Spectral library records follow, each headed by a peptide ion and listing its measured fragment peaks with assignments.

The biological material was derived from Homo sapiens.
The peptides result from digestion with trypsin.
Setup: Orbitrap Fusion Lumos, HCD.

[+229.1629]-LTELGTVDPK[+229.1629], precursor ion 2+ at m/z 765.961
117.618 14
173.150 23
175.156 10
178.318 23
178.338 23
186.153 12
230.170 236 cleaved tag
246.156 12
315.260 62 a1
316.202 11
317.203 17
318.214 18
343.255 111 b1
376.276 61 y1
444.303 56 b2
472.327 29
473.329 999 y2
545.349 33 a3
555.333 11 b3-H2O
572.350 12
573.345 158 b3
587.305 15
588.356 33 y3
658.433 21 a4
686.428 88 b4
743.453 59 b5
756.954 24 precursor-H2O++
788.467 11 y5
800.478 18
816.497 25
844.496 67 b6
845.489 46 y6
915.566 17 a7
925.554 20 b7-H2O
943.566 51 b7
958.579 26 y7
960.583 16
986.594 11
1014.566 15
1040.578 33 b8-H2O
1058.330 10
1058.591 509 b8
1058.779 12
1069.602 23 y8-H2O
1188.659 29 y9
1301.739 14
1373.776 15
1374.781 27
1375.804 23
1376.787 20
Match confidence: confident

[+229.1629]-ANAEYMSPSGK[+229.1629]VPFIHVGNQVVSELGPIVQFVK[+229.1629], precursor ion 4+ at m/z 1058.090
110.071 180 H immonium
136.075 107 Y immonium
178.330 799
183.149 194
230.170 326 cleaved tag
376.276 605 y1
475.344 342 y2
615.331 171 b4
622.412 507 y3
730.061 205 b16+++
730.395 420 b16+++ iso1
733.452 168 y4-NH3
750.472 643 y4
763.082 143 b17+++
763.413 257 b17+++ iso1
778.396 162 b5
782.427 126
797.925 167 b11++
798.426 206 b11++ iso1
811.100 102
820.106 124 b19+++
820.438 218 b19+++ iso1
820.769 360 b19+++ iso2
825.774 125
833.955 119
847.452 529 b12++
849.540 410 y5
853.789 183
857.109 101
862.792 405 b20+++
863.124 999 b20+++ iso1
881.150 116
886.812 349
890.143 132
890.465 130
895.813 366 b21+++
896.148 745 b21+++ iso1
909.434 105 b6
928.834 206 b22+++
929.168 650 b22+++ iso1
952.174 327
958.182 167
969.511 205 b14++
970.017 322 b14++ iso1
991.864 148
995.189 387
996.467 162 b7
1000.855 97 b24+++
1001.194 495
1013.550 105
1026.053 353 b15++
1026.555 686 b15++ iso1
1038.893 166
1090.578 109
1094.582 231 b16++
1095.081 382 b16++ iso1
1116.696 745 y8
1118.689 147
1144.620 132
1229.776 248 y9
1393.753 101
1445.847 145 y11
1446.850 160 y11 iso1
1544.917 106 y12
Match confidence: confident

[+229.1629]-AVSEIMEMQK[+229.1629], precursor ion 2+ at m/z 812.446
110.071 198
117.298 40
117.665 40
120.080 64
123.201 40
136.075 203
159.090 94
173.148 61
175.119 84
175.154 58
178.318 390
178.338 464
186.152 55
188.158 51
211.117 66
211.143 59
220.527 54
230.169 999 cleaved tag
235.118 76
273.214 102 a1
301.206 419 b1
372.284 79 a2
375.702 64
376.276 427 y1
400.274 284 b2
477.325 84
487.307 163 b3
504.338 132 y2
588.356 130 a4
605.377 80
616.350 393 b4
635.374 220 y3
701.447 109
729.434 260 b5
737.381 134
764.415 130 y4
782.374 76
803.439 92 precursor-H2O++
860.478 229 b6
895.455 326 y5
989.522 336 b7
1008.541 123 y6
1120.564 193 b8
1137.586 152 y7
1224.611 228 y8
1323.691 118 y9
1394.709 78
1466.769 118
1467.753 132
1468.759 367
Match confidence: confident

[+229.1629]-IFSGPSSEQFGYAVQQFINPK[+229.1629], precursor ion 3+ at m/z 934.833
110.071 51
120.080 178 F immonium
136.075 193 Y immonium
175.118 53
178.326 456
228.133 57 int(VQ)
230.170 253 cleaved tag
240.097 70
257.125 70 int(QQ)
276.135 45 int(QF)
292.129 43 int(FSG)
301.903 43
304.688 45
343.254 80 b1
356.194 40 int(VQQ)
361.235 40
376.276 235 y1
387.168 54
473.329 999 y2
489.785 47
490.326 93 b2
499.764 45
508.768 62
511.294 43
517.772 44
537.333 48
574.833 66
577.350 75 b3
581.794 50
587.372 366 y3
631.347 43
634.378 111 b4
655.334 154
674.845 61
683.847 113
700.455 250 y4
749.401 59
765.374 49
801.420 42
818.461 143 b6
831.447 79
847.521 191 y5
887.484 51 b7-H2O
905.490 90 b7
958.542 43 y6-NH3
975.580 148 y6
1006.542 65 a8
1016.537 47 b8-H2O
1017.557 54
1034.532 161 b8
1086.608 106 y7-NH3
1103.637 151 y7
1162.594 253 b9
1189.148 48
1194.662 59
1202.683 73
1229.637 43
1237.663 46
1309.669 86 b10
1310.652 65
1366.677 114 b11
1501.766 48
1529.741 61 b12
1601.839 49
Match confidence: confident